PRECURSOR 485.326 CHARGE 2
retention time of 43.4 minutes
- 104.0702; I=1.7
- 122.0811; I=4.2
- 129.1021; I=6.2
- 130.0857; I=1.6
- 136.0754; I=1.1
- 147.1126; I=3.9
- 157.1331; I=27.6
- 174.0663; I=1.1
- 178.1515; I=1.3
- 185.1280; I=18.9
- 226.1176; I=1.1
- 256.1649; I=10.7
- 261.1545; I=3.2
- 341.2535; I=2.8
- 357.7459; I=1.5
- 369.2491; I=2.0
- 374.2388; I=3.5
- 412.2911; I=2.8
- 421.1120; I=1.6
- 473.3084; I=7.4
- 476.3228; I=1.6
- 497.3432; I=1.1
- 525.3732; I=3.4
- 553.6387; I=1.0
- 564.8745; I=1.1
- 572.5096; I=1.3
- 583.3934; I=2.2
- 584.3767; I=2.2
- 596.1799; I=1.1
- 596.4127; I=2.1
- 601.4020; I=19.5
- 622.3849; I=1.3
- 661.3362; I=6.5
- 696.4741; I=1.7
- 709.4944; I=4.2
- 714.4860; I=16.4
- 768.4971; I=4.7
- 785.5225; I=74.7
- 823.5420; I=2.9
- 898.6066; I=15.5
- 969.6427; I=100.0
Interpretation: ALAIKVLNK
Estimated probability: 99%
Modified residues: none
Formula: C45H84N12O11
Bonds covered: 8 of 8
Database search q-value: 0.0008
Source protein: Proteasome subunit alpha type-4 (PSMA4, P25789)
Observed mass: 968.637 Da
Order not fixed by the main ion series: none
Assigned peaks: 969.6427 = p | 785.5225 = y7 | 157.1331 = a2 | 601.4020 = y5 | 185.1280 = b2 | 714.4860 = y6 | 898.6066 = y8 | 256.1649 = b3 | 473.3084 = y4 | 129.1021 = y1-18 | 768.4971 = y7-17 | 709.4944 = b7 | 147.1126 = y1 | 374.2388 = y3 | 261.1545 = y2 | 823.5420 = b8 | 412.2911 = int(AIKV) | 341.2535 = a4 | 584.3767 = y5-17 | 596.4127 = b6 | 369.2491 = b4 | 476.3228 = p-18^2+ | 130.0857 = y1-17 | 357.7459 = y6^2+ | 497.3432 = b5

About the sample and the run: The specimen is from Homo sapiens. Sample details: strain: Jurkat; material: cells; health: T-cell acute lymphoblastic leukemia; treatment: lysis with sodium deoxycholate; dose: 0.25% (w/v); extract: HLA class I immunoprecipitation (W6/32); fraction: pooled odd fractions. These are peptides measured without any protease digest. Spectra were acquired on Orbitrap Fusion Lumos.